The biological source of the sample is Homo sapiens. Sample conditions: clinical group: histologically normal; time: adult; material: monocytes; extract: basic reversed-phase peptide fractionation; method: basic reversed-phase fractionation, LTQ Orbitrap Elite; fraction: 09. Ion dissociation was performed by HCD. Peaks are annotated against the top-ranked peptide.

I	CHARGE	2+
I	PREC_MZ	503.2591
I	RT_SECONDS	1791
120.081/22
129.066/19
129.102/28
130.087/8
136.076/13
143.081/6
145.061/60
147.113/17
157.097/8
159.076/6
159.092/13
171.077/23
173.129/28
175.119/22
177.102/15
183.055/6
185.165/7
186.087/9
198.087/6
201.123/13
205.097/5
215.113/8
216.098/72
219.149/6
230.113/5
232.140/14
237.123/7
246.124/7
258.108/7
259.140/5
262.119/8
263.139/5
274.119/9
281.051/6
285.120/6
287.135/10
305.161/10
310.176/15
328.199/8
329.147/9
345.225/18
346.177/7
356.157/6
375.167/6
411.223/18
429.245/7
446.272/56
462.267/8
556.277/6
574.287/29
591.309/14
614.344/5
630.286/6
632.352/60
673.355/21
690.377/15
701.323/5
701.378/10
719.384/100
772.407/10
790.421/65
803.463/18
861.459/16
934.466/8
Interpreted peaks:
internal AA 143.08
b2 145.06
internal AS 159.08
immonium W 159.09
y1 175.12
b3-H2O 198.09
y2-NH3 215.11
b3 216.10
internal AAS 230.11
y2 232.14
internal SW-CO 246.12
a4 259.14
internal SW 274.12
b4 287.14
y3-NH3 328.20
y3 345.23
b5-H2O 356.16
internal SWT 375.17
y4-NH3 429.25
y4 446.27
y5-H2O 614.34
y5 632.35
y6-H2O 701.38
y6 719.38
y7-H2O 772.41
y7 790.42
y8 861.46
Putative IDs:
1. SGAASWTLGR (prob. 0.99)
Modifications: none; Calculated mass: 1004.5039 Da; Mass error: -0.3 ppm; Bond coverage: 8 of 9; Protein match: Rho GTPase-activating protein 45 (ARHGAP45, Q92619); Order taken from the database: S1-G2
Likely co-fragmented peptide: AGGFVYTYK, 2+, precursor 503.26. Ions: b2 129.07, y1 147.11, b3 186.09, y2 310.18, y3 411.22, y4 574.29, y5 673.36, y8 934.47